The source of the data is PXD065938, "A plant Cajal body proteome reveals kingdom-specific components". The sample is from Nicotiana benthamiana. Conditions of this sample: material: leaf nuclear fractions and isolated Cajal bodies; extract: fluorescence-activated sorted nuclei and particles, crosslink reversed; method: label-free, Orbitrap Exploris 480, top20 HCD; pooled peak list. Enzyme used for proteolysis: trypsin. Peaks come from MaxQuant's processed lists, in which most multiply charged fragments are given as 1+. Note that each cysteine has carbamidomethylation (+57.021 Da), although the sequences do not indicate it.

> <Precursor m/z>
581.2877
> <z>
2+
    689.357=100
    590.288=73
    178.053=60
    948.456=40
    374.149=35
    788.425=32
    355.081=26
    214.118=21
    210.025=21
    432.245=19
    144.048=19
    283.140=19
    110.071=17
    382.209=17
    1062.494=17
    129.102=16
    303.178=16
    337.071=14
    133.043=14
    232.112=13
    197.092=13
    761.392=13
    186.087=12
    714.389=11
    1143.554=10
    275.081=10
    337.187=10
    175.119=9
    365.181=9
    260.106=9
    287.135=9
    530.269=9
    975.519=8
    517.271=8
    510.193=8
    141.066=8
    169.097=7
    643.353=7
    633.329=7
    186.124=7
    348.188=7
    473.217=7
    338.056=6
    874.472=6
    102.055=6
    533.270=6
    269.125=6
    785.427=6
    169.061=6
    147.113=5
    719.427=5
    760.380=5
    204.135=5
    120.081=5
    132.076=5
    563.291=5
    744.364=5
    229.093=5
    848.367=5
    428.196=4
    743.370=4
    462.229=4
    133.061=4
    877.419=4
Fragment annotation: y1 = 147.113; y2 = 204.135; y4 = 348.188; y5 = 462.229; y6 = 533.270; y7 = 590.288; y8 = 689.357; y9 = 788.425; y10 = 948.456; y11 = 1062.494; b2 = 214.118; b3 = 374.149; b4 = 473.217; y1-18 = 129.102; y7-17(2+) = 287.135; b2-17 = 197.092; a2 = 186.124; internal AN = 186.087; internal CV-28 = 232.112; internal CV = 260.106; internal NC = 275.081; imm C(cam) = 133.043
Rank 1: VNCVVGANGSGK (99%)
Bond coverage: 10 of 11; Neutral mass: 1160.561 Da